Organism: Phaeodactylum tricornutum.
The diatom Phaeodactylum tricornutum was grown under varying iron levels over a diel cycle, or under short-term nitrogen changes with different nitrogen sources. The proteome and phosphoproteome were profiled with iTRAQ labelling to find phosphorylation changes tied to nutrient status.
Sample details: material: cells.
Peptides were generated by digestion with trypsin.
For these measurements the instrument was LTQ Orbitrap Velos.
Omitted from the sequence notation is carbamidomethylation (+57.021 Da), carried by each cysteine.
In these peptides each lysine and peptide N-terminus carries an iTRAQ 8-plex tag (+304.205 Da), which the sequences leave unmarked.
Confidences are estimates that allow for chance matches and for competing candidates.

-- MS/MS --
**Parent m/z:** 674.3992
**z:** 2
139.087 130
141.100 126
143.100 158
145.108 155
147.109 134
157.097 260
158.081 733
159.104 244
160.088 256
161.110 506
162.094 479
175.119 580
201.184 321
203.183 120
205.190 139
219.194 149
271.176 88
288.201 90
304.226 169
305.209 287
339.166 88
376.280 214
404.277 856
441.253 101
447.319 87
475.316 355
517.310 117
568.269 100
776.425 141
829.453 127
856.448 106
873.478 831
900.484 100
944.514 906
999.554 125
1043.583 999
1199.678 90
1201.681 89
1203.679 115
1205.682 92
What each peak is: [(175.119, "y(1)"), (288.201, "y(2)"), (517.310, "y(5)"), (776.425, "y(8)"), (873.478, "y(9)"), (944.514, "y(10)"), (404.277, "b(1)"), (475.316, "b(2)"), (271.176, "y(2)-NH3"), (856.448, "y(9)-NH3"), (376.280, "a(1)"), (447.319, "a(2)")]
Best candidate: VAPTGTAGTIR
Match probability: 99%
PTMs: only the fixed ones
Elemental formula: C51[13C]7H102N17[15N]O18
Monoisotopic mass: 1346.7825 Da
Error: +1.0 ppm
Backbone bonds with an ion: 6 of 10
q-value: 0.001
From protein: Cyclic nucleotide-binding domain-containing protein (PHATRDRAFT_44387, B7FTX6)
Precursor neutral mass: 1346.784 Da